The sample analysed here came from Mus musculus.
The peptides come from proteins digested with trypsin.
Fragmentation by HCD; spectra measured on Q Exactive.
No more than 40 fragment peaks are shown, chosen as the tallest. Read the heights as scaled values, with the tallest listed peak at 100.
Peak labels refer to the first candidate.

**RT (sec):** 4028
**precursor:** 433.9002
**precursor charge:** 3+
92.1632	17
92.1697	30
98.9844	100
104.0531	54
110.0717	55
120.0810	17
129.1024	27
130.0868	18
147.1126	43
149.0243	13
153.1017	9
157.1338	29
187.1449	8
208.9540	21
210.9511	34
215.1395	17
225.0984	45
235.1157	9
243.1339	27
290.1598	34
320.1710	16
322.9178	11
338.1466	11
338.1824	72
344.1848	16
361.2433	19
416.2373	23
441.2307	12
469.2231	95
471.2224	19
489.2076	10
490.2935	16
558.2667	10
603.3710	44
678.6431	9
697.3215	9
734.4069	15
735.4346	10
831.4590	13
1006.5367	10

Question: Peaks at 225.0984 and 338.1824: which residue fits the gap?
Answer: The distance between the peaks is 113.0840, which fits the residue mass of leucine or isoleucine (L/I), 113.0841.

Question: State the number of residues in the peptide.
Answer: Number of residues: 11.

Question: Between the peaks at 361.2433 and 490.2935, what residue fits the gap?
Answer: Observed difference: 129.0502. Matching residue: glutamate (E). Residue mass: 129.0426.

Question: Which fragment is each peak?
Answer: [(147.1126, "y1 +K"), (361.2433, "y3 +TL"), (490.2935, "y4 +E"), (603.3710, "y5 +L"), (734.4069, "y6 +M"), (831.4590, "y7 +P"), (416.2373, "y7 2+"), (225.0984, "b2 +HS"), (338.1824, "b3 +L"), (469.2231, "b4 +M"), (235.1157, "b4 2+"), (697.3215, "b6 +PM"), (129.1024, "y1-H2O"), (130.0868, "y1-NH3"), (320.1710, "b3-H2O"), (441.2307, "a4"), (187.1449, "TL-CO internal"), (215.1395, "TL internal"), (243.1339, "LE internal"), (344.1848, "LET internal"), (104.0531, "Imm-M"), (110.0717, "Imm-H")]

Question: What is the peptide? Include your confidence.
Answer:
#1 HSLMPMLETLK (secure, 99%)